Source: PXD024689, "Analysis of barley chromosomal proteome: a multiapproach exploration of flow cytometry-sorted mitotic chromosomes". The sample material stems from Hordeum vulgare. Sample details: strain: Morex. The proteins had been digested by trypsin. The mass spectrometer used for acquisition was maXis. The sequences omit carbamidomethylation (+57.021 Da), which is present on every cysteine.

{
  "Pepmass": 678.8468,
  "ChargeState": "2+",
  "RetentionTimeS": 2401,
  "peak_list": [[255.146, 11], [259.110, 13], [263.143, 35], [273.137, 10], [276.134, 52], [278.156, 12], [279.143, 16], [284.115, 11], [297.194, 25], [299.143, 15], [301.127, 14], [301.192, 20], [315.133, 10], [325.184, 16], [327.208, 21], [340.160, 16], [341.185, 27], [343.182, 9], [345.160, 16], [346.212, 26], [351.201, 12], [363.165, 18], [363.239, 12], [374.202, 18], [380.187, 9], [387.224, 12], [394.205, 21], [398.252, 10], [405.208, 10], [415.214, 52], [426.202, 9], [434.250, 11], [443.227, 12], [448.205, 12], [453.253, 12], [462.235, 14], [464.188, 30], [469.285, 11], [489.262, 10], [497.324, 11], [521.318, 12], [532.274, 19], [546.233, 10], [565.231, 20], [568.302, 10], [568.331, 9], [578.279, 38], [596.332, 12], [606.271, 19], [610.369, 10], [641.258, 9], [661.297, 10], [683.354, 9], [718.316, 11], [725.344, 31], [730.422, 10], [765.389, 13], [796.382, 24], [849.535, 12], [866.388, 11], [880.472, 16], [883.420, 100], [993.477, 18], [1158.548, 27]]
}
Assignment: VVFQSAFYHMK
Confidence: 99%
Other candidates: -
Modified residues: none | Precursor mass error: +6.9 ppm | Backbone bonds with an ion: 8 of 10 | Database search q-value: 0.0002
Peak labels: 278.156 -> y2; 346.212 -> b3; 415.214 -> y3; 462.235 -> VFQS internal; 578.279 -> y4; 725.344 -> y5; 796.382 -> y6; 866.388 -> y7-17; 883.420 -> y7; 993.477 -> y8-18; 1158.548 -> y9